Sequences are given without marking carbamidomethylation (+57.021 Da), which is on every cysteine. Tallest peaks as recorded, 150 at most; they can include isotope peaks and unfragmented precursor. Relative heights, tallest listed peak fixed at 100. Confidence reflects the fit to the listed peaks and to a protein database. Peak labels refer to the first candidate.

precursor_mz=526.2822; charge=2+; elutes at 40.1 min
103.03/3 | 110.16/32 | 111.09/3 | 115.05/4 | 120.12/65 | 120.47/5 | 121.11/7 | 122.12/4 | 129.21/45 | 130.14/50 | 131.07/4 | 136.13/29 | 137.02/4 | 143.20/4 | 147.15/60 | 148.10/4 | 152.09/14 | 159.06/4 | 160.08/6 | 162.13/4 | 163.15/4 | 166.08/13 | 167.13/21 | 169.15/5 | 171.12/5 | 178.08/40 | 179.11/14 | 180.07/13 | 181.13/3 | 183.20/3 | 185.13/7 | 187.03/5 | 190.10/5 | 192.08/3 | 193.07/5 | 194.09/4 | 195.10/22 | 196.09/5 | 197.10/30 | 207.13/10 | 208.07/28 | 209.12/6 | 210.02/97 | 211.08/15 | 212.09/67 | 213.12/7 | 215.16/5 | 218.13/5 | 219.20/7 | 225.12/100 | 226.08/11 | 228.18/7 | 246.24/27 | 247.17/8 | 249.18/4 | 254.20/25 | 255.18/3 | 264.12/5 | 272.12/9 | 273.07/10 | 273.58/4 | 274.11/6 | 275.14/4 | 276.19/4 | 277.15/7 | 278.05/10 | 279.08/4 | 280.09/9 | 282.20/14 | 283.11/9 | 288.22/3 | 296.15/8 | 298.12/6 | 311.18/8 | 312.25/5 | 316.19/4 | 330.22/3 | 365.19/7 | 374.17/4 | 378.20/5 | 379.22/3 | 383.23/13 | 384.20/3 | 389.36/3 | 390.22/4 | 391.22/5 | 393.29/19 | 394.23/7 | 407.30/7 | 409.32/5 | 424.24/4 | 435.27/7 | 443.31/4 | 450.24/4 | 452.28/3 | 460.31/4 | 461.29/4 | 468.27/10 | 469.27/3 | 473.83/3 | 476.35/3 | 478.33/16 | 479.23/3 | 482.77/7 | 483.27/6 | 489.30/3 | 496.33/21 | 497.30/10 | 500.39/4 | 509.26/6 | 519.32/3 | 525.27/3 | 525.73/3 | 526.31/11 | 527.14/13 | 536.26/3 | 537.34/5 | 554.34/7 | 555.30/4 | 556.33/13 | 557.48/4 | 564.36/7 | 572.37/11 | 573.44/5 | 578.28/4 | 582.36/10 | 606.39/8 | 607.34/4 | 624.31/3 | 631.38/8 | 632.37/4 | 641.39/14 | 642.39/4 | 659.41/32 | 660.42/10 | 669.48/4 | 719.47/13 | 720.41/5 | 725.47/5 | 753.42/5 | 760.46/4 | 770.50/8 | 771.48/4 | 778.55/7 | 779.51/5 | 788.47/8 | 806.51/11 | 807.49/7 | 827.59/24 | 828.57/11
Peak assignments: 110.16 (Imm-H), 120.12 (Imm-F), 129.21 (y1-H2O), 130.14 (y1-NH3), 136.13 (Imm-Y), 147.15 (y1), 197.10 (a2), 207.13 (b2-H2O), 225.12 (b2), 246.24 (y2), 254.20 (a3), 264.12 (b3-H2O), 282.20 (b3), 365.19 (b4-H2O), 383.23 (b4), 384.20 (b4+i), 393.29 (y3), 394.23 (y3+i), 468.27 (a5), 478.33 (b5-H2O), 479.23 (b5-H2O+i), 496.33 (b5), 556.33 (y4), 557.48 (y4+i), 641.39 (b6-H2O), 642.39 (b6-H2O+i), 659.41 (b6), 660.42 (b6+i), 669.48 (y5), 770.50 (y6), 771.48 (y6+i), 788.47 (b7-H2O), 806.51 (b7), 807.49 (b7+i), 827.59 (y7), 828.57 (y7+i)
Proposed peptide: SHGTLYFVK
Confidence: confident, 99%
Molecular formula: C50H74N12O13 | Share of listed intensity explained: 45% | Observed mass: 1050.550 Da | Cleavage: one end was not made by the enzyme | Order not shown by the fragments: S1-H2

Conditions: For digestion, trypsin was used. Precursors were fragmented using HCD. Fragments were measured at unit resolution, so match them within 0.5 m/z.